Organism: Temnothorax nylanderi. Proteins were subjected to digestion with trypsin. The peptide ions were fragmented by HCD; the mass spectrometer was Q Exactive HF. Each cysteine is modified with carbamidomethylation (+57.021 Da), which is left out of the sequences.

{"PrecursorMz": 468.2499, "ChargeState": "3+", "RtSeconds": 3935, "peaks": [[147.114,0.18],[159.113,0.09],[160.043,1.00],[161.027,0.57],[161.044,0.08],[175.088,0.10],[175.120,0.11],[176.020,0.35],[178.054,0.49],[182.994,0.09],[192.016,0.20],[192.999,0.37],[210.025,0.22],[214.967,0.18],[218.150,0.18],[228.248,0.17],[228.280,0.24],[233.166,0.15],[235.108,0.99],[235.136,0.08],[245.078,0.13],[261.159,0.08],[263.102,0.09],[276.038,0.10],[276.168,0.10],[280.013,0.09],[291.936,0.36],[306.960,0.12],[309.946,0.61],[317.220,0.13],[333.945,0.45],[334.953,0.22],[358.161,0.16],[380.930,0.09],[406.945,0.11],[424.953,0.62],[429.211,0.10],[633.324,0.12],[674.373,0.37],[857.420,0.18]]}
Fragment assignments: 175.120 = y_1, 233.166 = a_2, 261.159 = b_2, 276.168 = y_2, 429.211 = y_7(2+), 633.324 = y_5, 857.420 = y_7
Top candidate: LFVSVSHLDETR, probability 0.90
Molecular formula: C62H99N17O20 | Calculated mass: 1401.7252 Da | Mass error: +1.9 ppm | Matched intensity: 8% | Bonds covered: 5 of 11 | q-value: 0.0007 | Measured neutral mass: 1401.728 Da | Order taken from the database: L1-F2, V3-V5, S6-H7, L8-E10